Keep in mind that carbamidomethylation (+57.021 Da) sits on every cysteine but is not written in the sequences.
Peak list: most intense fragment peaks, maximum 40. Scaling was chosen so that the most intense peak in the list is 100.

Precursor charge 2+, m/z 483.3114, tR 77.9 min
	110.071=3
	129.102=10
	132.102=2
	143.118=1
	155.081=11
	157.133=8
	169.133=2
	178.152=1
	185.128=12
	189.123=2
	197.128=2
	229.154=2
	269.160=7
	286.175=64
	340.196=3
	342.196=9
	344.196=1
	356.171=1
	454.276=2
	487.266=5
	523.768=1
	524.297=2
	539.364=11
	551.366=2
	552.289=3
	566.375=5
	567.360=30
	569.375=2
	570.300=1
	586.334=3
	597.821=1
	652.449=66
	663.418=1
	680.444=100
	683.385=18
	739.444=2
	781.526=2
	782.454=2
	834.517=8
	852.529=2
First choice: RLPSILPGL - fairly high; or PRSLLLPGI - very low
The fragments do not clearly separate these candidates.
Mods: none
Elemental formula: C45H80N12O11
Share of listed intensity explained: 72%
Bond coverage: 5 of 8
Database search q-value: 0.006
Protein: DENN domain-containing protein 4B (DENND4B, O75064)
Protein positions: 1312-1320
Measured neutral mass: 964.608 Da
Fragment matches (top candidate):
mz,ion
132.102,y1
155.081,PG internal
189.123,y2
286.175,y3
454.276,b4
539.364,a5
567.360,b5
652.449,a6
663.418,b6-17
680.444,b6
834.517,b8

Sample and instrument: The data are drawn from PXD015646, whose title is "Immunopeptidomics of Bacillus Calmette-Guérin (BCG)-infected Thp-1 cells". The study looks for mycobacterial peptides presented by HLA molecules on THP-1 macrophages infected with BCG, to find new tuberculosis vaccine antigens. HLA class I (W6/32) peptides were eluted from infected cells under several conditions (live or heat-killed BCG, with or without IFN-gamma plus anti-IL10, harvested at 1 or 7 days). Each sample was split into two HPLC fraction pools. Conditions of this sample: organism: Homo sapiens infected with Mycobacterium bovis BCG; strain: THP-1; material: macrophage-like cells (PMA-differentiated); treatment: infection with BCG-GFP; extract: HLA class I-bound peptides (W6/32 immunoprecipitation); fraction: pooled even HPLC fractions. Digestion protocol: none (no protease). These spectra were measured on Orbitrap Fusion Lumos.